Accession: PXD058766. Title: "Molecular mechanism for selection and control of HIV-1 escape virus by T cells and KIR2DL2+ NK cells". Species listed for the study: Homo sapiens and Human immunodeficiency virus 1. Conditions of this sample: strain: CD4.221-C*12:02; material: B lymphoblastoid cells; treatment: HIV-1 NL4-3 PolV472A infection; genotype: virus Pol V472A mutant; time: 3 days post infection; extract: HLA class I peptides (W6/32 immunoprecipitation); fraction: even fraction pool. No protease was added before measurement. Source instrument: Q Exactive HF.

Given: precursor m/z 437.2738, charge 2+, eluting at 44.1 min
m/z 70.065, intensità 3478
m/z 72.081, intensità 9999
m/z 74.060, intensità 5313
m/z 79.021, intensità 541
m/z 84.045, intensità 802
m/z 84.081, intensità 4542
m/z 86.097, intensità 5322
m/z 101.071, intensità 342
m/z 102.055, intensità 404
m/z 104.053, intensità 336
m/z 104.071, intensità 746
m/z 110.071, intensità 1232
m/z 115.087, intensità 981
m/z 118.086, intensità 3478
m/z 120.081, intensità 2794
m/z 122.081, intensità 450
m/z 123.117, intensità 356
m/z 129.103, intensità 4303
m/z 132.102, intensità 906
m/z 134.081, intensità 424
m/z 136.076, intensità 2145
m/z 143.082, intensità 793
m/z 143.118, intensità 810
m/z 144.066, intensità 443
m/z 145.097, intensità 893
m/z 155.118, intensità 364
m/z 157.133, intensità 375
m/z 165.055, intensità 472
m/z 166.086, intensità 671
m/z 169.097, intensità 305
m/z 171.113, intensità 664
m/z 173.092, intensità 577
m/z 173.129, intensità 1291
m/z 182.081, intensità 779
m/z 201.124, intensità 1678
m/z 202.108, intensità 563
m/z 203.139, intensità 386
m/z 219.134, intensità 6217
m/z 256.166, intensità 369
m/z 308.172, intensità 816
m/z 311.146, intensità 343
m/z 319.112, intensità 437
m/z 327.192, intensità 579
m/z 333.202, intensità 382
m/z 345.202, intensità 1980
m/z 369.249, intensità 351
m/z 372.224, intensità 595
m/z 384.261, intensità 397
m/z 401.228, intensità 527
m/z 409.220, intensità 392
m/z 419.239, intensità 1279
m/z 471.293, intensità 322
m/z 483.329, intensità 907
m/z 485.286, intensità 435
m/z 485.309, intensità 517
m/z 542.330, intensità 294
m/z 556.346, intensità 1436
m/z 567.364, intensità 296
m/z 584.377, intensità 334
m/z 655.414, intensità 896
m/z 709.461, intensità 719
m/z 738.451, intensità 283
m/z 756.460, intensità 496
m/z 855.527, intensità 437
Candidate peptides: {"TAKAIAVTV": "99%"}
Modifications: none
Formula: C39H72N10O12
Monoisotopic mass: 872.5331 Da
Explained intensity: 54%
Bonds covered: 6 of 8
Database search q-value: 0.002
Protein: Talin-1 (TLN1, Q9Y490)
Residues: 1860-1868
Organism: Homo sapiens
Observed mass: 872.533 Da
Marked peaks: 72.081 -> V immonium, 74.060 -> a1, 84.081 -> K-17 immonium, 86.097 -> L/I immonium, 118.086 -> y1, 143.118 -> int. AV-28, 145.097 -> a2, 171.113 -> int. AV, 173.092 -> b2, 201.124 -> y2-18, 219.134 -> y2, 256.166 -> int. AIA, 372.224 -> b4, 384.261 -> int. AKAI, 485.309 -> b5, 556.346 -> b6, 655.414 -> b7, 738.451 -> b8-18, 756.460 -> b8